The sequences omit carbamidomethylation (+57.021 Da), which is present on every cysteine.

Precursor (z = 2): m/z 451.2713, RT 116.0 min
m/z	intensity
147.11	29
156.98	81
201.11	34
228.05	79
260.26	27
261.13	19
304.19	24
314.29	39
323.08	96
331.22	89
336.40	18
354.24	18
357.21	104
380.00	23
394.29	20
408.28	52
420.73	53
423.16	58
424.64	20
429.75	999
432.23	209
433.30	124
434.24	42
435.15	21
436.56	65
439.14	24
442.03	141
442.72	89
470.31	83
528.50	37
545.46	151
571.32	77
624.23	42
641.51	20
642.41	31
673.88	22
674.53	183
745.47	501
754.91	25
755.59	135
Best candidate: (carb)-LAELTALK
Estimated confidence: 85%
Modified residues: carbamylation on the N-terminus
Formula: C40H72N10O13
Calculated mass: 900.5280 Da
Intensity explained: 49%
Protein's organism: Bacillus subtilis
Annotation:
| m/z | ion |
|---|---|
| 745.47 | y7 |
| 432.23 | y4 |
| 674.53 | y6 |
| 545.46 | y5 |
| 755.59 | b7 |
| 357.21 | b3 |
| 331.22 | y3 |
| 470.31 | b4 |
| 156.98 | b1 |
| 228.05 | b2 |
| 571.32 | b5 |
| 624.23 | b6-H2O |
| 314.29 | y3-NH3 |
| 528.50 | y5-NH3 |
| 642.41 | b6 |
| 147.11 | y1 |
| 260.26 | y2 |

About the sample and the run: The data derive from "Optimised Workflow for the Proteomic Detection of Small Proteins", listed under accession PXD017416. The material is from Bacillus subtilis subsp. subtilis str. 168. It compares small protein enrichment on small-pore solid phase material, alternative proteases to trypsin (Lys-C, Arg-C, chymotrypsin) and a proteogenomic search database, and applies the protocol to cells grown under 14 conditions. Digestion of the proteins employed trypsin. Fragmentation | CID. Fragments were measured at unit resolution, so match them within 0.5 m/z.